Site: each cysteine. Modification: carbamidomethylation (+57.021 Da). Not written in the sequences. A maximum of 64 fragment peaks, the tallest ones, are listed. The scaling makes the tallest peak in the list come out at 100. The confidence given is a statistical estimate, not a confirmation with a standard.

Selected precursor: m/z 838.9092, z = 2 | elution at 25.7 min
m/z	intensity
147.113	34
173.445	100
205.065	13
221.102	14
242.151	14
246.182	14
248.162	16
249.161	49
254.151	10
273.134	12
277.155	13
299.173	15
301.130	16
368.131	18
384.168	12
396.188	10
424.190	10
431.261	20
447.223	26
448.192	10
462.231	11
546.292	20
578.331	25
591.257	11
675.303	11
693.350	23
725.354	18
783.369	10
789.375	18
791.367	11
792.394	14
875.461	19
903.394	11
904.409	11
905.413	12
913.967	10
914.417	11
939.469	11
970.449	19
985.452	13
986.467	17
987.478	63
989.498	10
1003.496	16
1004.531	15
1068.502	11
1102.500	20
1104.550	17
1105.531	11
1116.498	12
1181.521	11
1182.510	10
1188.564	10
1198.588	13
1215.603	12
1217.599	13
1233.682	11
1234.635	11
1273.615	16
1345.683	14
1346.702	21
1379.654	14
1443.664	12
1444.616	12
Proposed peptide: YLQGIDPTNEVGNEK
Estimated confidence: 99%
Other contenders: none in contention
Mods: none
Theoretical neutral mass: 1675.8053 Da
Mass error: -0.9 ppm
Share of listed intensity explained: 29%
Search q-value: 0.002
Protein's organism: Fusobacterium nucleatum
Observed mass: 1675.804 Da
Marked peaks: y9 = 987.48, a2 = 249.16, y1 = 147.11, y4 = 447.22, y10 = 1102.50, y5 = 546.29, y9-NH3 = 970.45, y7 = 789.38, int. LQG = 299.17, b2 = 277.16, b9-NH3 = 985.45, y11 = 1215.60, b4 = 462.23

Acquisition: The sample was sourced from Fusobacterium nucleatum subsp. nucleatum ATCC 23726. The study maps the RNA landscape of Fusobacterium nucleatum and tests the regulatory sRNA FoxI by proteomics. Total protein or outer membrane fractions were analysed from bacteria carrying an empty vector, a FoxI overexpression plasmid, or a plasmid expressing the mutant FoxI-3C, with a gel region of interest analysed. Sample details: strain: ATCC 23726. Proteins were digested with trypsin. Spectra were acquired by HCD fragmentation; the instrument was Orbitrap Fusion.